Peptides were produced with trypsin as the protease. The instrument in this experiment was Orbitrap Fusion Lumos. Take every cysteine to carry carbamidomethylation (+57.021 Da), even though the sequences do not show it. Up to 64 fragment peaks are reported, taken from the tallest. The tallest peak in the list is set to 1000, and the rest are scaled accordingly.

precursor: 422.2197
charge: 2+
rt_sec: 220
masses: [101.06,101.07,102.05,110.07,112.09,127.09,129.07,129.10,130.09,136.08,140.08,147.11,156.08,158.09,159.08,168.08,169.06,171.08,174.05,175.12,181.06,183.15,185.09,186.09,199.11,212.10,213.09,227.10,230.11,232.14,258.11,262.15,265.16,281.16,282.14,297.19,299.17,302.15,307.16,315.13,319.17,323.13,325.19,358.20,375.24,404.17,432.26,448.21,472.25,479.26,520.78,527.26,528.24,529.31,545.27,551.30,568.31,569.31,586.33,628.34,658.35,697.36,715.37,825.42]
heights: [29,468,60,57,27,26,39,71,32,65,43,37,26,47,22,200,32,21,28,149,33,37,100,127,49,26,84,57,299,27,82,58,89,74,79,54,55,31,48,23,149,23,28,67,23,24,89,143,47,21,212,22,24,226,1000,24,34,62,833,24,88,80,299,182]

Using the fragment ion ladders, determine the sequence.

Precursor (2+) at m/z 422.2197: neutral mass 842.425 Da.

Stepping through the y ions from the C-terminus, beginning from water plus a proton (19.018):
y1 175.12: +156.10 = R
y2 232.14: +57.02 = G
y3 319.17: +87.03 = S
y4 448.21: +129.04 = E
y5 545.27: +97.06 = P
y6 658.35: +113.08 = L/I
y7 715.37: +57.02 = G
Delta (MH+ - last y): 128.06 = Q

From the N-terminus, the b series, with one proton (1.007) as its origin:
b2 186.09: +185.08 = a gap consistent with A + N, or G + Q
b3 299.17: +113.08 = L/I

This spectrum was matched to QGLPESGR, which has a computed mass of 842.425 Da. The ladders do not distinguish L from I.

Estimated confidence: 0.99
Annotation:
y1 +R	175.12
y2 +G	232.14
y3 +S	319.17
y4 +E	448.21
y5 +P	545.27
y6 +L	658.35
y7 +G	715.37
b2 +QG	186.09
b3 +L	299.17
y3-17	302.15
y5-18	527.26
y5-17	528.24
y7-18	697.36
b2-18	168.08
b2-17	169.06
b3-18	281.16
b3-17	282.14
a1	101.07
a2	158.09
int PE-28	199.11
int PE	227.10
E immonium	102.05
R-17 immonium	112.09